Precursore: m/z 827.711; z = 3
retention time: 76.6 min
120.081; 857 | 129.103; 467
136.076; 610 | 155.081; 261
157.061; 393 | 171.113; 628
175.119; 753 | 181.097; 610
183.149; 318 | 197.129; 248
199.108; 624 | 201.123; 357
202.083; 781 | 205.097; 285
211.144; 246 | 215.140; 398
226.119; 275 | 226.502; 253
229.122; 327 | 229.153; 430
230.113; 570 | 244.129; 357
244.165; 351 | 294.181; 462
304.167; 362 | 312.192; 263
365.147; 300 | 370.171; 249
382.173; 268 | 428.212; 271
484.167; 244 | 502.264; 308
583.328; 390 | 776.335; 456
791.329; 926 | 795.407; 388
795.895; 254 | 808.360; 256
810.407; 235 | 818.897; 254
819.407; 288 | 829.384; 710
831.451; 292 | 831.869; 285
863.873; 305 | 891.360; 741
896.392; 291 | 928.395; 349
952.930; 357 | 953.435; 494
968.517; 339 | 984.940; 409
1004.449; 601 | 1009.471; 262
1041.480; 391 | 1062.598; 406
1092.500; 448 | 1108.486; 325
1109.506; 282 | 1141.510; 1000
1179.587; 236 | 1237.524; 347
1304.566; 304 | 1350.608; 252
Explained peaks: [(175.119, "y1"), (304.167, "y2"), (502.264, "y4"), (776.335, "y6"), (891.360, "y7"), (1004.449, "y8"), (1141.510, "y9"), (1304.566, "y10"), (863.873, "y13++"), (928.395, "y14++"), (984.940, "y15++"), (1041.480, "y16++"), (202.083, "b2"), (795.895, "b13++"), (831.869, "y13-CH4SO++"), (896.392, "y14-CH4SO++"), (952.930, "y15-CH4SO++"), (382.173, "b4-H2O"), (294.181, "internal PTL-H2O"), (312.192, "internal PTL"), (120.081, "imm F"), (136.076, "imm Y"), (953.435, "y15-CH4SO++ iso1")]
Top hit: SNPTLLEFM[Oxidation]QYHIDNC[Carbamidomethyl]PTER
Certainty: confident, 99%
Share of listed intensity explained: 42%
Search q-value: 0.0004
Order taken from the database: S1-N2, P3-T4, F8-Q10, N15-C16, P17-T18

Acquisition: Sample source (organism): Sporothrix sp. Extracellular vesicles were isolated from two sporotrichosis agents, Sporothrix brasiliensis and Sporothrix schenckii, grown on solid medium, and their protein cargo was characterised by label-free proteomics to find shared and species-specific components. Three biological replicates per species were run, mostly in technical duplicate. Protease: trypsin. Setup: Orbitrap Exploris 480, HCD.